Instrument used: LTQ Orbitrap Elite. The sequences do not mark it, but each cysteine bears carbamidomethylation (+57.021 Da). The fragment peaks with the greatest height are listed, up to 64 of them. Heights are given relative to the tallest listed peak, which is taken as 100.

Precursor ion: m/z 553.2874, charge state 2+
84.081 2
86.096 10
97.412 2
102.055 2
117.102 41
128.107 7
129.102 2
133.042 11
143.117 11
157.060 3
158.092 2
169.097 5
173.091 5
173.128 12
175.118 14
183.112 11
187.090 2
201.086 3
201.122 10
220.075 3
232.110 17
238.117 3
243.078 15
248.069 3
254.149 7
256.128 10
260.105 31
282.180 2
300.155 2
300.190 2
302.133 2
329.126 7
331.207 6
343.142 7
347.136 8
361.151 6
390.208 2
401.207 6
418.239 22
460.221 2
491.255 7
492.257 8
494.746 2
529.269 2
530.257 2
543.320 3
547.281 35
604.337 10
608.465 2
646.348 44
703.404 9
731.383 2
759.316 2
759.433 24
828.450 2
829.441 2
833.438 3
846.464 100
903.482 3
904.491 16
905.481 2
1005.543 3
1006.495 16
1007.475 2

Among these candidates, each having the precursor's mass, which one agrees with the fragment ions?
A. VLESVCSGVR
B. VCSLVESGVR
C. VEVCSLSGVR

The answer is B.

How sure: 0.99
Peak assignments:
86.096 L/I immonium
102.055 E immonium
133.042 C(cam) immonium
158.092 y1-NH3
173.128 internal SL-CO
175.118 y1
183.112 internal SL-H2O
201.122 internal SL
220.075 internal CS-CO
232.110 a2
248.069 internal CS
260.105 b2
282.180 internal SLV-H2O
300.190 internal SLV
329.126 b3-H2O
331.207 y3
343.142 internal CSL-H2O
347.136 b3
361.151 internal CSL
418.239 y4
460.221 b4
494.746 y9-H2O^2
529.269 y5-H2O
530.257 y5-NH3
547.281 y5
646.348 y6
759.433 y7
828.450 y8-H2O
829.441 y8-NH3
846.464 y8
1006.495 y9